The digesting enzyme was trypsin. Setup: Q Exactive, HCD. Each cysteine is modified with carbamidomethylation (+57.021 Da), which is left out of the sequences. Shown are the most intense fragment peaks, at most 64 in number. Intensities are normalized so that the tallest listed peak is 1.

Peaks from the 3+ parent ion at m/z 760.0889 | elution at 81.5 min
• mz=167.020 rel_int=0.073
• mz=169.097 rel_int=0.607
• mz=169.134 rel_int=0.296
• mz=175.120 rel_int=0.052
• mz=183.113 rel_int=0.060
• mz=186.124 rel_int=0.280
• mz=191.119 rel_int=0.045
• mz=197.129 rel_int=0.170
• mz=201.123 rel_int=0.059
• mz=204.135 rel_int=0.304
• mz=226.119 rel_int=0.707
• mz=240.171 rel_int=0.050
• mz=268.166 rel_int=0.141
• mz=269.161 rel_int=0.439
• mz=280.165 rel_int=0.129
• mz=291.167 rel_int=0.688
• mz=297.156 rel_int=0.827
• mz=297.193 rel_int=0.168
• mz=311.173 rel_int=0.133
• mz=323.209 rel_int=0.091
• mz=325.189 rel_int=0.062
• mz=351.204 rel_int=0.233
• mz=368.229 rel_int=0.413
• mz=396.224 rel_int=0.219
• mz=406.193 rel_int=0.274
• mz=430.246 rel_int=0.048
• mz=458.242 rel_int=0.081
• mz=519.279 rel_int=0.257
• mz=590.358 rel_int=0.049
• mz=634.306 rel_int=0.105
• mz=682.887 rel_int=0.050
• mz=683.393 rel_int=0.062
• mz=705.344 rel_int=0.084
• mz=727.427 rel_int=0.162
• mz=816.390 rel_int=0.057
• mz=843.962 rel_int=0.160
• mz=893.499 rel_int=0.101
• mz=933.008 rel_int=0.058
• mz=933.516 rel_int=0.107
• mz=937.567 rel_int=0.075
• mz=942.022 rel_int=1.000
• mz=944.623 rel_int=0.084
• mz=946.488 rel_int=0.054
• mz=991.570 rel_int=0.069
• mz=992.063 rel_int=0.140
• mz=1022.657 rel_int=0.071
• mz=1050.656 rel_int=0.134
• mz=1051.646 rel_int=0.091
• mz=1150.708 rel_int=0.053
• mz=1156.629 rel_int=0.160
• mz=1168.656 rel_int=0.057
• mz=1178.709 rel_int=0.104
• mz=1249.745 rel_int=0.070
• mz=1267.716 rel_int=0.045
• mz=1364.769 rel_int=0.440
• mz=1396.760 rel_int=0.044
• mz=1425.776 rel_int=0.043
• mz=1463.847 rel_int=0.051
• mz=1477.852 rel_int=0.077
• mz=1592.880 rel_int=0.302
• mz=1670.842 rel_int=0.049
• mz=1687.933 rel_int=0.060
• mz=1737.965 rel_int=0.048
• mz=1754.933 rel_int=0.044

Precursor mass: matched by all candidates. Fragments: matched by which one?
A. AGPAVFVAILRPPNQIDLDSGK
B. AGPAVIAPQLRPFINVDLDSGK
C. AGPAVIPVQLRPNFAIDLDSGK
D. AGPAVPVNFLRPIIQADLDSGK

Answer: D
Matched ions (b and y): 10 for A, 10 for B, 10 for C and 15 for D.

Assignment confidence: high
Labelled peaks:
* 169.10 = int(PA)
* 169.13 = int(VP-CO)
* 186.12 = y2-H2O
* 197.13 = int(VP)
* 204.14 = y2
* 226.12 = b3
* 268.17 = int(PAV)
* 269.16 = a4
* 291.17 = y3
* 297.16 = b4
* 311.17 = int(PVN)
* 325.19 = int(GPAV)
* 368.23 = a5
* 396.22 = b5
* 406.19 = y4
* 458.24 = int(PVNF)
* 519.28 = y5
* 634.31 = y6
* 705.34 = y7
* 727.43 = int(PVNFLR)
* 843.96 = y15++
* 893.50 = y16++
* 933.52 = y17-NH3++
* 942.02 = y17++
* 946.49 = y9
* 991.57 = y18++
* 992.06 = y18++ M+1
* 1156.63 = y11